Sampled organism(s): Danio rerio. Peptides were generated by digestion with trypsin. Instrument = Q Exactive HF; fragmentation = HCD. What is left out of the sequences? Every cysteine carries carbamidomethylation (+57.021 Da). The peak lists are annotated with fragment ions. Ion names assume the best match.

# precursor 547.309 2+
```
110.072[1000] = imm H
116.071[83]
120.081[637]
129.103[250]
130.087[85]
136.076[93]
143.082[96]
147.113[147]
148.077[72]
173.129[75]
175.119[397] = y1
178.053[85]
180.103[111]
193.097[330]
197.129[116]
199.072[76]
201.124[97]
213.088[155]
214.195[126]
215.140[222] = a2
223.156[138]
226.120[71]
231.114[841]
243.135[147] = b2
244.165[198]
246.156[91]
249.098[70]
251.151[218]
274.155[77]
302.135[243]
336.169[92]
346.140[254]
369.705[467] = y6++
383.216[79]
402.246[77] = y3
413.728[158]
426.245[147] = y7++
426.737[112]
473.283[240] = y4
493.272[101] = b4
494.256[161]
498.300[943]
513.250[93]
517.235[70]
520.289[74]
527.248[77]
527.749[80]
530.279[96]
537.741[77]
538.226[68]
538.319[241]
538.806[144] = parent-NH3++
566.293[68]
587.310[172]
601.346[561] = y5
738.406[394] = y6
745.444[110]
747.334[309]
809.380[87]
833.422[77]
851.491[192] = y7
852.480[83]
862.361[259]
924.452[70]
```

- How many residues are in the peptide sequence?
  9 residues in total.

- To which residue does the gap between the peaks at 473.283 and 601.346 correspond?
  For a gap of 128.063, the match is glutamine (Q), with residue mass 128.059.

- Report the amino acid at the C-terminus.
  R = arginine.

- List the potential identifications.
    ELLHQAINR, 99%

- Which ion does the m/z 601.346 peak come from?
  m/z 601.346 is due to y5, that is, the last 5 residues (QAINR), charge 1+.

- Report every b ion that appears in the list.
  b2 and b4.

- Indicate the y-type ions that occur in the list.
  y1, y3, y4, y5, y6 and y7.